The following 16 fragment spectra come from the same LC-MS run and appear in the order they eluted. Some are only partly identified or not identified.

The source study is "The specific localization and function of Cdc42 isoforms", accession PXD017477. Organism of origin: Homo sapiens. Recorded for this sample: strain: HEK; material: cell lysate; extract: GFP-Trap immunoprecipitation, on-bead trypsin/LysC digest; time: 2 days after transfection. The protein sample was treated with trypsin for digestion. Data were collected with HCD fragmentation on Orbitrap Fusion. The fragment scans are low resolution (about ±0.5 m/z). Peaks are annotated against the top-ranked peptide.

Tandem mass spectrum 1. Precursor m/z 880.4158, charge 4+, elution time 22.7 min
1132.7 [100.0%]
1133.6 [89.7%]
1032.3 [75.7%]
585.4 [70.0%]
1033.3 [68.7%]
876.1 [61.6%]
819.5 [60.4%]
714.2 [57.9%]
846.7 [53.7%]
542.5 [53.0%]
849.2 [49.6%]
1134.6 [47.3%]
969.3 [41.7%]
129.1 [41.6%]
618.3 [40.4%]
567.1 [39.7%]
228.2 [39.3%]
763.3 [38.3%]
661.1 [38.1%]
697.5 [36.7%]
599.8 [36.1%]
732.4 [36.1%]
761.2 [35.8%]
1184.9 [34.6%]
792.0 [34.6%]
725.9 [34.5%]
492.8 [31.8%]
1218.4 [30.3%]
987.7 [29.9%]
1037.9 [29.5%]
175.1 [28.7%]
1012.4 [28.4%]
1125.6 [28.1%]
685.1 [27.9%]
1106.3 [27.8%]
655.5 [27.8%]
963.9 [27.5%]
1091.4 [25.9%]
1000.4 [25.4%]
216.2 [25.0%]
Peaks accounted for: y(5) = 585.4, y(7) = 819.5, y(10) = 1132.7, y(12)^2 = 661.1, y(25)^2 = 1218.4, b(10)^2 = 492.8, b(11)^2 = 542.5, b(12)^2 = 599.8, b(15)^2 = 714.2, b(17)^2 = 792.0, y(1)-H2O = 129.1, b(24)-NH3^2 = 1091.4, y(10) isotope = 1133.6
Best hit: NRGSGFGHNGVDGNGVGQSQAGSGSTPSEPHPVLEK picked at isotope +1 - 55%; or NRGSGFGHNGVDGNGVGQSQ(deam)AGSGSTPSEPHPVLEK - 15%; or NRGSGFGHNGVDGNGVGQ(deam)SQAGSGSTPSEPHPVLEK - 10%; or NRGSGFGHNGVDGN(deam)GVGQSQAGSGSTPSEPHPVLEK - 5%
Source protein: YTH domain-containing family protein 2 (YTHDF2, Q9Y5A9) | Neutral mass: 3517.634 Da (M+1 peak)

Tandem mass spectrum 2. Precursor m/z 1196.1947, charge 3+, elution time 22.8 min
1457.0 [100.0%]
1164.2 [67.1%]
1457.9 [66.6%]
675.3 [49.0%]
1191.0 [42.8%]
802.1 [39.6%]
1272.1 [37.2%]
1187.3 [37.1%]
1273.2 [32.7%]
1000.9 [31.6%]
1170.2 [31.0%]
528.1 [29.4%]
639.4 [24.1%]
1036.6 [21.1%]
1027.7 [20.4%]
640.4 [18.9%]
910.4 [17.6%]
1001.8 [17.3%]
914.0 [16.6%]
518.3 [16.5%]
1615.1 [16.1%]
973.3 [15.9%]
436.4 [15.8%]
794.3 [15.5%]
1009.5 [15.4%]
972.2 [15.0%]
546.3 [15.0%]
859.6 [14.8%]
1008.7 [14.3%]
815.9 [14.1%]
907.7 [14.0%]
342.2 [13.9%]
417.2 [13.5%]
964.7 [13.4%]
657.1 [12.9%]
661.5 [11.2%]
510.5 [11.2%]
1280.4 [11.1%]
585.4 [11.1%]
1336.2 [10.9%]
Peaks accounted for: y(15)^2 = 802.1, y(16)^2 = 859.6, y(18)^2 = 972.2, y(19)^2 = 1000.9, y(23)^2 = 1187.3, y(25)^2 = 1272.1, y(26)^2 = 1336.2, y(29)^2 = 1457.0, b(6) = 417.2, b(7) = 546.3, b(8) = 675.3, b(18)^2 = 794.3, b(27)^2 = 1280.4, b(5)-H2O = 342.2, b(7)-H2O = 528.1, b(8)-H2O = 657.1, a(7) = 518.3, b(23)-H2O^2 or y(20)-H2O^2 = 1027.7, y(20)^2 or b(23)^2 = 1036.6
Best hit: SGGGTGEEPGSQGLN(deam)GEAGPEDSTRETPSQENGPTAK - 80%; or SGGGTGEEPGSQGLNGEAGPEDSTRETPSQEN(deam)GPTAK - 5%
These differ only in where the modification sits.
Source protein: Protein phosphatase 1G (PPM1G, O15355) | Neutral mass: 3585.562 Da

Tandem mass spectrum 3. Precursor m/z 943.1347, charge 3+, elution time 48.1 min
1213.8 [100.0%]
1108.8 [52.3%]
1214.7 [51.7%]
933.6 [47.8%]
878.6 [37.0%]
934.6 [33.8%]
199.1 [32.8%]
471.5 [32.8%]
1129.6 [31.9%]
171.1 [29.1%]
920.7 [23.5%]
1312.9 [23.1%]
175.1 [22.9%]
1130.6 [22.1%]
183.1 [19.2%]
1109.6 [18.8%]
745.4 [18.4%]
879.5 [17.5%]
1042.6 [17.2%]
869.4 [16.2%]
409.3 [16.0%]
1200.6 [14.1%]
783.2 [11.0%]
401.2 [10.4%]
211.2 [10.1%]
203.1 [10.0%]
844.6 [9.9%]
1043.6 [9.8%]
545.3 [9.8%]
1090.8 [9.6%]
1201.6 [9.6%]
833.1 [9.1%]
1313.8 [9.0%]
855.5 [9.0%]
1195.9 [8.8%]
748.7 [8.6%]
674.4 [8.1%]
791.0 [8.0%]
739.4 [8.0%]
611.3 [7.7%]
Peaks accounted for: y(1) = 175.1, y(4) = 545.3, y(5) = 674.4, y(6) = 745.4, y(7) = 844.6, y(8)^2 = 471.5, y(9) = 1042.6, y(10) = 1129.6, y(11) = 1200.6, y(21)^2 = 1108.8, y(21)^3 = 739.4, y(23)^2 = 1213.8, y(25)^2 = 1312.9, b(2) = 203.1, b(4) = 401.2, b(6) = 611.3, y(9) isotope = 1043.6, y(10) isotope = 1130.6, y(11) isotope = 1201.6
Best hit: MAPTPIPTRSPSDSSTASTPVAEQIER picked at isotope +1 - 90%
Mods: none | Explained intensity: 49% | Cleavages seen: 12 of 26 | Source protein: Drebrin (DBN1, Q16643) | Neutral mass: 2826.382 Da (M+1 peak) | Residues the ladder does not order: M1-A2, P3-T4, P5-I6, P7-T16, Q24-E26

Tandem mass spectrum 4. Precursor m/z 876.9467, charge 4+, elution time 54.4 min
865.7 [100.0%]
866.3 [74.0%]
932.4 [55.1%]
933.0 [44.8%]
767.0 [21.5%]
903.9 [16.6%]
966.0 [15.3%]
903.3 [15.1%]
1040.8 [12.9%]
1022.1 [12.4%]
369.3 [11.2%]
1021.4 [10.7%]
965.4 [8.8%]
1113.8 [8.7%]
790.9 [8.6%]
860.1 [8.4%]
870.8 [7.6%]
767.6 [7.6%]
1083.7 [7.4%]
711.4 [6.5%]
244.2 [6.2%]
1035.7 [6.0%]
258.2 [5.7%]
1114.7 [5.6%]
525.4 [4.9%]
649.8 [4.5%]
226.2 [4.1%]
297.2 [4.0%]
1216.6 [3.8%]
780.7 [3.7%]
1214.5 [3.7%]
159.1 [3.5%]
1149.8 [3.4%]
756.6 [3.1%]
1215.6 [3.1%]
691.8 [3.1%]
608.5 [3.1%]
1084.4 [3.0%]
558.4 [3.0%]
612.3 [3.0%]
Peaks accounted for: y(3) = 369.3, y(24)^2 = 1149.8, y(24)^3 = 767.0, y(27)^3 = 865.7, y(28)^3 = 903.3, y(29)^3 = 932.4, y(30)^3 = 965.4, b(2) = 258.2, b(6) = 612.3, b(7) = 711.4, b(25)^2 = 1214.5, y(10) or y(32)^3 = 1021.4
Best hit: WAEGPAVSLPQAPQPQAGGWGR(me)GGGGGARPAAEPPR - 20%; or WAEGPAVSLPQAPQPQAGGWGRGGGGGAR(me)PAAEPPR - 15%
These differ only in where the modification sits.
Neutral mass: 3503.758 Da

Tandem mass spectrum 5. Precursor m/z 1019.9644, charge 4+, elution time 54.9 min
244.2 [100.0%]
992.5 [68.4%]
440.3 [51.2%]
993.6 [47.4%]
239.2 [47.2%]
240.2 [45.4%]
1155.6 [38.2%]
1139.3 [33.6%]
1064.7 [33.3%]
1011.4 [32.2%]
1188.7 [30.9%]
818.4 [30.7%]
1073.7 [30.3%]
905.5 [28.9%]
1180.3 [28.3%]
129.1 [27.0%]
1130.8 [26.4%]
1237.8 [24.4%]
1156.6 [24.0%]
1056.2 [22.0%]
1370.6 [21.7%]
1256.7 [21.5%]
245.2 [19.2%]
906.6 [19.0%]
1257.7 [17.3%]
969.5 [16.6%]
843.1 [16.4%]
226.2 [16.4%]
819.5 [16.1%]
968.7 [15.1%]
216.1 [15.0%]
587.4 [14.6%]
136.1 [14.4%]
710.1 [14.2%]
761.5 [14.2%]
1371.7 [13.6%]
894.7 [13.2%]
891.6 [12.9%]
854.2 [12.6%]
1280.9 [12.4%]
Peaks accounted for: y(2) = 244.2, y(4) = 440.3, y(5) = 587.4, y(7) = 761.5, y(8) = 818.4, y(9) = 905.5, y(10) = 992.5, y(11) = 1155.6, y(12) = 1256.7, y(13) = 1370.6, b(16)^2 = 843.1, b(17)^2 = 894.7, b(20)^2 = 1073.7, b(21)^2 = 1139.3, b(22)^2 = 1188.7, y(2)-H2O = 226.2, b(2)-H2O = 239.2, b(20)-H2O^2 = 1064.7, y(1)-H2O or b(2)^2 = 129.1, immonium Y = 136.1, y(8) isotope = 819.5, y(9) isotope = 906.6, y(10) isotope = 993.6, y(11) isotope = 1156.6, y(12) isotope = 1257.7, y(13) isotope = 1371.7
Best hit: QKPATETSMNTASHSLCEQTMVNSENTYSSGSSFPVPK picked at isotope +1 - 85%
Source protein: Desmoglein-2 (DSG2, Q14126) | Neutral mass: 4075.828 Da (M+1 peak)

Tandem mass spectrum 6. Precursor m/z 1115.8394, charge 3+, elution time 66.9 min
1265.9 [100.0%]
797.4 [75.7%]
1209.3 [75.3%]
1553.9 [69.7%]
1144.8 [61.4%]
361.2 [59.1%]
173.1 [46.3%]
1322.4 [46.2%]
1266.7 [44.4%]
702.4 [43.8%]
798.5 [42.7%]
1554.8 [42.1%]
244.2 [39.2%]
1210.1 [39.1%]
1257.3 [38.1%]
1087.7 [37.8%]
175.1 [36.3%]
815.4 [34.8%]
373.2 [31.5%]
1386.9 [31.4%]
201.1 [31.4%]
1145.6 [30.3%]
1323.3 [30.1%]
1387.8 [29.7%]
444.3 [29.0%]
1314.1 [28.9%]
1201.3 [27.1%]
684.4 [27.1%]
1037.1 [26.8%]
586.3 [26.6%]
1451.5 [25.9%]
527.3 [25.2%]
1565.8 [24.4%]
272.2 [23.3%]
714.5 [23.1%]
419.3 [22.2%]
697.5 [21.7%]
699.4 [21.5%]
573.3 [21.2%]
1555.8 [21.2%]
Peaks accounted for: y(1) = 175.1, y(4) = 527.3, y(6) = 697.5, y(18)^2 = 1037.1, y(19)^2 = 1087.7, y(20)^2 = 1144.8, y(21)^2 = 1209.3, y(22)^2 = 1265.9, y(23)^2 = 1322.4, y(24)^2 = 1386.9, y(25)^2 = 1451.5, b(2) = 173.1, b(3) = 244.2, b(4) = 373.2, b(5) = 444.3, b(6) = 573.3, b(7) = 702.4, b(8) = 815.4, b(7)-H2O = 684.4, b(8)-H2O = 797.4, b(8)-H2O isotope = 798.5
Best hit: TAAEAEEILEN(deam)TNGDDLIEDDEMEGISHKR - 45%; or TAAEAEEILENTN(deam)GDDLIEDDEMEGISHKR - 25%; or TAAEAEEILENTNGDDLIEDDEMEGISHKR picked at isotope +1 - 20%
Source protein: HEAT repeat-containing protein 3 (HEATR3, Q7Z4Q2) | Neutral mass: 3344.496 Da

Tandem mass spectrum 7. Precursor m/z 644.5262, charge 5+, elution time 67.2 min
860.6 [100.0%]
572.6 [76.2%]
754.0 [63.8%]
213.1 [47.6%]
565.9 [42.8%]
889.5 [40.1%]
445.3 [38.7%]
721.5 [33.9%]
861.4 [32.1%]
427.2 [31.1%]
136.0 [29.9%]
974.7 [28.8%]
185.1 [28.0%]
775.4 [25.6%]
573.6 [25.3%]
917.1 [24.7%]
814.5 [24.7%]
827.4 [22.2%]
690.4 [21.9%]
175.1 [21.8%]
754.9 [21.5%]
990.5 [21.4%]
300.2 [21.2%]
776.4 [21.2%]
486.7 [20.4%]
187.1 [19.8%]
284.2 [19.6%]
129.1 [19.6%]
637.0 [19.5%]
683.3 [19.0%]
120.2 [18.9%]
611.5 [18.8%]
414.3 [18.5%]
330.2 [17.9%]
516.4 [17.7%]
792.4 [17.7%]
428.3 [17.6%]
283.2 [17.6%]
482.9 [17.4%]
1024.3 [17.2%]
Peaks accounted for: y(1) = 175.1, y(6) = 690.4, y(7) = 827.4, y(7)^2 = 414.3, y(8)^2 = 482.9, y(15)^2 = 860.6, y(16)^2 = 917.1, y(17)^2 = 974.7, y(18)^3 = 683.3, y(19)^3 = 721.5, y(20)^3 = 754.0, b(7) = 775.4, b(3)-H2O = 330.2, y(18)^2 or y(28)^3 = 1024.3, immonium F = 120.2
Best hit: FSLQGELLAPDVDLPTHLGLHHHGEEAER picked at isotope +1 - 85%
Mods: none | Explained intensity: 40% | Cleavages seen: 11 of 28 | Source protein: RNA polymerase II-associated protein 1 (RPAP1, Q9BWH6) | Neutral mass: 3217.595 Da (M+1 peak) | Residues the ladder does not order: F1-L7, L8-A9, P15-H21, G24-E28

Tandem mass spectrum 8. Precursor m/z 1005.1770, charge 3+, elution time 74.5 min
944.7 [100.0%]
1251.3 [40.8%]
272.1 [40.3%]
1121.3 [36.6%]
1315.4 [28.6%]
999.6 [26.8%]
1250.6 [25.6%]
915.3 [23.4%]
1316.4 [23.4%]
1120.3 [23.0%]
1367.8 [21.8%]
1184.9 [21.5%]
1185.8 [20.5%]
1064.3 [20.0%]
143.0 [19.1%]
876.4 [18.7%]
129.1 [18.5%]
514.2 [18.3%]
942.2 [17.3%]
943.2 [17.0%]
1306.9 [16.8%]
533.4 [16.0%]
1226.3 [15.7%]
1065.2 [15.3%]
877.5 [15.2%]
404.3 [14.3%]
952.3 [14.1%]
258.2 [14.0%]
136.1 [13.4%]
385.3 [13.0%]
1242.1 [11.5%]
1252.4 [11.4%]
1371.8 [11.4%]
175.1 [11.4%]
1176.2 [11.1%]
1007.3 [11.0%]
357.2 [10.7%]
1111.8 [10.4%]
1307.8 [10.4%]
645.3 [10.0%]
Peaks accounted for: y(3) = 404.3, y(4) = 533.4, y(7) = 876.4, y(16)^2 = 942.2, y(18)^2 = 1064.3, y(20)^2 = 1184.9, y(22)^2 = 1315.4, y(23)^2 = 1371.8, b(2) = 143.0, b(3) = 272.1, b(4) = 385.3, b(5) = 514.2, b(6) = 645.3, y(1)-H2O = 129.1, y(19)-H2O^2 = 1111.8, y(20)-H2O^2 = 1176.2, a(4) = 357.2, y(21)-NH3^2 or y(21)-H2O^2 = 1242.1, b(11)-H2O or y(21)^2 = 1250.6, p-H2O^3 = 999.6
Best hit: AAELEMELN(deam)EHSLVIDTLKEVDETRK - 55%
Neutral mass: 3012.509 Da

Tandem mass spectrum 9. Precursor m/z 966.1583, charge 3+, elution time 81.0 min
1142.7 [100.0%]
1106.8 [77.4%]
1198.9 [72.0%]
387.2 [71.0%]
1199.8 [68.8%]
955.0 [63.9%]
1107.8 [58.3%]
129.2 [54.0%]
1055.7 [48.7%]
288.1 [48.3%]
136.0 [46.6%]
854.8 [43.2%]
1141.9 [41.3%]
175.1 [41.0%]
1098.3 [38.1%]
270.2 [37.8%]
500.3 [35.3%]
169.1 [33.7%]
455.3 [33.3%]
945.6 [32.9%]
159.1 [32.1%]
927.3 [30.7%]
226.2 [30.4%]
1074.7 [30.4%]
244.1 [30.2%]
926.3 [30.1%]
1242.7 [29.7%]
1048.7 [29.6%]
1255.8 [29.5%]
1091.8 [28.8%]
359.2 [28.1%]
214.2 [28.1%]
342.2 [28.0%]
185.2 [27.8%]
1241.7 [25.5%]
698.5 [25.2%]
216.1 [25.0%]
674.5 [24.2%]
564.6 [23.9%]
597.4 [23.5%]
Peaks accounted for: y(1) = 175.1, y(11) = 1241.7, y(17)^2 = 926.3, y(21)^2 = 1106.8, y(22)^2 = 1141.9, y(23)^2 = 1198.9, b(2) = 159.1, b(3) = 288.1, b(4) = 387.2, b(5) = 500.3, b(3)-H2O = 270.2, a(4) = 359.2
Best hit: GTEVILACNSGPALNDVTHSESLIVAER picked at isotope +1 - 80%; or GTEVILACNSGPALN[+0.9840]DVTHSESLIVAER - 10%
Either deamidation, or the instrument picked a heavier isotope.
Source protein: 4'-phosphopantetheine phosphatase (PANK4, Q9NVE7) | Neutral mass: 2895.453 Da (M+1 peak)

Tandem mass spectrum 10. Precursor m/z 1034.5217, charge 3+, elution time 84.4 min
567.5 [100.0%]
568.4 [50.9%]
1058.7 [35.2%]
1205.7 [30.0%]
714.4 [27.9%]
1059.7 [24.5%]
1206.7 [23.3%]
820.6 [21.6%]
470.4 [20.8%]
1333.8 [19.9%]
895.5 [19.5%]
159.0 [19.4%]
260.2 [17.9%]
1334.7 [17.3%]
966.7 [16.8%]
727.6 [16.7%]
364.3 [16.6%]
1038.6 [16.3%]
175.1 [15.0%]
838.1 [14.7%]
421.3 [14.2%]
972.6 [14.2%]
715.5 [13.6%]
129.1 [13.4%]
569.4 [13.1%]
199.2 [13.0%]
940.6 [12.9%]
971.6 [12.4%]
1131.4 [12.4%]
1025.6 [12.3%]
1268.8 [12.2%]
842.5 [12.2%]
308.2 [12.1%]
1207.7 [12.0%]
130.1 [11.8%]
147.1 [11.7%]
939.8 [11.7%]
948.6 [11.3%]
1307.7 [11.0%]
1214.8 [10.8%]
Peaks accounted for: y(1) = 147.1, y(2) = 260.2, y(4) = 470.4, y(5) = 567.5, y(6) = 714.4, y(7) = 842.5, y(8) = 971.6, y(9) = 1058.7, y(10) = 1205.7, y(11) = 1333.8, b(3) = 364.3, b(4) = 421.3, b(9) = 1038.6, b(13)^2 = 727.6, b(14)^2 = 820.6, b(16)^2 = 948.6, y(1)-H2O = 129.1, a(2) = 199.2, immonium W = 159.0, y(6) isotope = 715.5, y(9) isotope = 1059.7, y(11) isotope = 1334.7
Best hit: ILHGFKDQVGEDNWQQFSEQFPPLLK picked at isotope +1 - 75%
Neutral mass: 3100.543 Da (M+1 peak)

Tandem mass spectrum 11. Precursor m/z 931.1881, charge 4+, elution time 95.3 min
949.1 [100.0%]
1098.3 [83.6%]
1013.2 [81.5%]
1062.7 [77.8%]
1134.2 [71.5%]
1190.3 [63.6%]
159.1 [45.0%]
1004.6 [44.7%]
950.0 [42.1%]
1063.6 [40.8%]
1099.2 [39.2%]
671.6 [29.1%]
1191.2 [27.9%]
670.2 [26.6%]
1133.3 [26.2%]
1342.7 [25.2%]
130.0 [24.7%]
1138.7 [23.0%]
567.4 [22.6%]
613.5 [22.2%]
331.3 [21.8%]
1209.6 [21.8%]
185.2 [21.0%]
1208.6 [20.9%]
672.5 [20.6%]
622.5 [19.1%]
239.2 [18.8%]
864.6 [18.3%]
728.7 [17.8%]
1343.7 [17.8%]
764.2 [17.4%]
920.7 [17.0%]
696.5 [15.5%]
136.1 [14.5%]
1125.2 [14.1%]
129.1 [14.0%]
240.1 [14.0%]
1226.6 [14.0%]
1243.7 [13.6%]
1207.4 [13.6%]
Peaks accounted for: y(2) = 331.3, y(7) = 864.6, y(15)^2 = 920.7, y(16)^2 = 949.1, y(17)^2 = 1013.2, y(18)^2 = 1062.7, y(19)^2 = 1098.3, y(20)^2 = 1133.3, y(21)^2 = 1190.3, b(10) = 1243.7, b(10)^2 = 622.5, b(11) = 1342.7, b(12)^2 = 728.7, b(13)^2 = 764.2, b(10)-NH3 = 1226.6, immonium Y = 136.1, immonium W = 159.1, b(11) isotope = 1343.7
Best hit: LSMHPLYQSWVIAAVQGNNEVSMWDMETGDRR picked at isotope +1 - 50%; or LSMHPLYQSWVIAAVQ(deam)GNNEVSMWDMETGDRR - 15%; or LSMHPLYQSWVIAAVQGN(deam)NEVSMWDMETGDRR - 10%; or LSMHPLYQSWVIAAVQGNN(deam)EVSMWDMETGDRR - 5%
Neutral mass: 3720.723 Da (M+1 peak)

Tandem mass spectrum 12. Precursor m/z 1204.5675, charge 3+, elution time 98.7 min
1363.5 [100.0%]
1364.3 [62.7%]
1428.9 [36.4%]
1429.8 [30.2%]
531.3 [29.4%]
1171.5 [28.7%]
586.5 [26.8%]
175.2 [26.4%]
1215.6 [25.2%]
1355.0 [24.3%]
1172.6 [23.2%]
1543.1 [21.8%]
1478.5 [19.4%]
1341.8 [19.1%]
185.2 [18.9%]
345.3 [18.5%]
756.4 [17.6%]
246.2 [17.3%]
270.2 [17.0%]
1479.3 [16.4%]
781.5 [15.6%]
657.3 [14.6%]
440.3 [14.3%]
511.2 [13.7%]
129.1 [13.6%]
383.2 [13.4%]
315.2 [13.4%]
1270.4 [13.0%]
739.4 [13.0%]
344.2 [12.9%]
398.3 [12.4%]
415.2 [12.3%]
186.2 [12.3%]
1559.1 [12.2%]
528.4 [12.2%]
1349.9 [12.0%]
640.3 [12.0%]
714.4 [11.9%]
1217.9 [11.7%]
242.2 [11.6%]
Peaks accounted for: y(1) = 175.2, y(2) = 246.2, y(3) = 345.3, y(4) = 531.3, y(6) = 781.5, y(10) = 1171.5, y(10)^2 = 586.5, y(12) = 1341.8, y(24)^2 = 1355.0, y(25)^2 = 1428.9, y(26)^2 = 1478.5, y(27)^2 = 1543.1, b(2) = 185.2, b(3) = 242.2, b(6) = 528.4, b(7) = 657.3, b(8) = 756.4, b(5)-NH3 = 440.3, b(6)-NH3 = 511.2, b(7)-NH3 = 640.3, b(8)-NH3 = 739.4, b(26)-H2O^2 = 1349.9, y(10) isotope = 1172.6
Best hit: IAGTNAEVM[+15.9949]PAQWE[-18.0106]FQIGPCEGISMGDHLWVAR - 15%; or IAGTNAEVM[+15.9949]PAQWEFQIGPCE[-18.0106]GISMGDHLWVAR - 15%
These differ only in where the modification sits.
Neutral mass: 3610.681 Da

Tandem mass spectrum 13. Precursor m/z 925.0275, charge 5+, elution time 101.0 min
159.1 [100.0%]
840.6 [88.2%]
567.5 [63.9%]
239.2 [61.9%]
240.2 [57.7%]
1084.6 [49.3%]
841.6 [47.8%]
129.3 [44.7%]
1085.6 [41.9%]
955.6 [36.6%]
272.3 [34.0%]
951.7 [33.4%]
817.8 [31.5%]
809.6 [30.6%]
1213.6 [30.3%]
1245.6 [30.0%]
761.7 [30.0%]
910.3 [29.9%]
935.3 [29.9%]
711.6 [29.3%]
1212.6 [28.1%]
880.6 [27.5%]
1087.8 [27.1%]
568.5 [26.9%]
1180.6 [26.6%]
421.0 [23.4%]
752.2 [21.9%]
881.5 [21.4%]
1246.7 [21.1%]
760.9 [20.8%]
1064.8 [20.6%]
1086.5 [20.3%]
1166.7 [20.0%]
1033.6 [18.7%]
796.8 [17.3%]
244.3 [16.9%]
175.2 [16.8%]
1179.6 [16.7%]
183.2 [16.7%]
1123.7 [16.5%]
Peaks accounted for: y(1) = 175.2, y(6) = 840.6, y(6)^2 = 421.0, y(7) = 955.6, y(8) = 1084.6, y(9) = 1212.6, b(12)^2 = 711.6, b(13)^2 = 760.9, b(14)^2 = 817.8, immonium W = 159.1, y(6) isotope = 841.6, y(8) isotope = 1085.6
Best hit: QMKPHIQNISEDVIFSVMCYKDEDEELWQEDPYEYIR picked at isotope +1 - 85%
Source protein: Importin-8 (IPO8, O15397) | Neutral mass: 4620.101 Da (M+1 peak)

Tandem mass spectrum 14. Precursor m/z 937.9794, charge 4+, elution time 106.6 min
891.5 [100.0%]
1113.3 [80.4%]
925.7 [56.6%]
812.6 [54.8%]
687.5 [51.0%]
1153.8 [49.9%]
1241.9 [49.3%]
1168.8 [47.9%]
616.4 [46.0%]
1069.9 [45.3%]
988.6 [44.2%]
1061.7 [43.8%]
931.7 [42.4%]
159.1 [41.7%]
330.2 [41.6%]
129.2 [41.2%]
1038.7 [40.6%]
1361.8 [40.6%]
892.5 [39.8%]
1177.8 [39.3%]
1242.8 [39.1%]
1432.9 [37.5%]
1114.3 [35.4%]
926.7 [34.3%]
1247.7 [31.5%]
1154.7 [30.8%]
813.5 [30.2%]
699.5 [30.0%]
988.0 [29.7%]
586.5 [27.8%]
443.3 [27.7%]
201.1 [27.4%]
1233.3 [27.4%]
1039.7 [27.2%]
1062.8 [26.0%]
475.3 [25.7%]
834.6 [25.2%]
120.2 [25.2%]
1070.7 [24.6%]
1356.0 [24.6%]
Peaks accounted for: y(5) = 616.4, y(6) = 687.5, y(7) = 834.6, y(8) = 891.5, y(16)^2 = 931.7, y(17)^2 = 988.0, y(18)^2 = 1069.9, y(19)^2 = 1113.3, y(23)^2 = 1356.0, b(5) = 586.5, b(6) = 699.5, b(7) = 812.6, b(8) = 925.7, b(9) = 1038.7, b(10) = 1153.8, y(21)^2 or b(21)^2 = 1241.9, immonium F = 120.2, b(7) isotope = 813.5, y(8) isotope = 892.5, b(8) isotope = 926.7, b(9) isotope = 1039.7, b(10) isotope = 1154.7
Best hit: TKDQILLLIDIEQSYINTNHEDFIGFANAQQR picked at isotope +1 - 40%; or TKDQILLLIDIEQSYINTN(deam)HEDFIGFANAQQR - 20%; or TKDQILLLIDIEQSYIN(deam)TNHEDFIGFANAQQR - 15%; or TKDQILLLIDIEQ(deam)SYINTNHEDFIGFANAQQR - 10%
Source protein: Dynamin-2 (DNM2, P50570) | Neutral mass: 3747.888 Da (M+1 peak)

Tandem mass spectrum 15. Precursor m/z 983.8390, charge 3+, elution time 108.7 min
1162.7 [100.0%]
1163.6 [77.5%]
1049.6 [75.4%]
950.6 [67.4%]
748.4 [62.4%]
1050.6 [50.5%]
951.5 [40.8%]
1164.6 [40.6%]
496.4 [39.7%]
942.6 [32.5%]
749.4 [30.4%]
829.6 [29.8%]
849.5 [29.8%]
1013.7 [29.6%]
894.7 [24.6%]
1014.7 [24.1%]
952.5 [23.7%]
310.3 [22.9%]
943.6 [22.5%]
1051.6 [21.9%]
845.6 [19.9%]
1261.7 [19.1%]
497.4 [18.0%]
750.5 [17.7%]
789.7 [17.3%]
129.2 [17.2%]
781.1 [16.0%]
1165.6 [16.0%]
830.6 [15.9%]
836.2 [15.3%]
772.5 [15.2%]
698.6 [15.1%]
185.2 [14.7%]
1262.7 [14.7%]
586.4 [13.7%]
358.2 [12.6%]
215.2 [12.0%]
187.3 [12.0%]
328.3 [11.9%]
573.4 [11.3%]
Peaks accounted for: none
Best hit: no confident match
Neutral mass: 2948.495 Da

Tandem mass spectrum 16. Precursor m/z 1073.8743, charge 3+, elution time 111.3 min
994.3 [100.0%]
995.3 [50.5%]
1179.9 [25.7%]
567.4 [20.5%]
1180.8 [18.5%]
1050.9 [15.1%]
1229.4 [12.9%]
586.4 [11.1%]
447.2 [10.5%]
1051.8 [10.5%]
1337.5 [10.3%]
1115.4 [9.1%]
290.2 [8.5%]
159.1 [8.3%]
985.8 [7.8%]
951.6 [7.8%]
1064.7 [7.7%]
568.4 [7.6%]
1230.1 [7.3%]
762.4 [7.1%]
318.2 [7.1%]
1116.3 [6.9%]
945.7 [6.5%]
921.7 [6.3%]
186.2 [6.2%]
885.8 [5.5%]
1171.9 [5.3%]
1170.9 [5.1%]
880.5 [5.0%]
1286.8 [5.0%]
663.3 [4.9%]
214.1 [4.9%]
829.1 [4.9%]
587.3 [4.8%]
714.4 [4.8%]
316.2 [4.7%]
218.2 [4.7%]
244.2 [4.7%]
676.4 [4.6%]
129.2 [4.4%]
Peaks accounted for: y(2) = 218.2, y(8) = 921.7, y(18)^2 = 994.3, y(19)^2 = 1050.9, y(20)^2 = 1115.4, y(21)^2 = 1179.9, y(22)^2 = 1229.4, y(24)^2 = 1337.5, b(2) = 318.2, b(3) = 447.2, b(6) = 762.4, y(1)-H2O = 129.2, y(18)-H2O^2 = 985.8, a(2) = 290.2, immonium W = 159.1
Best hit: WMEVCLVEELPPTTELEEGLRN[+0.9840]GVYLAK - 65%; or WMEVCLVEELPPTTELEEGLRNGVYLAK picked at isotope +1 - 10%
Either deamidation, or the instrument picked a heavier isotope.
Neutral mass: 3218.601 Da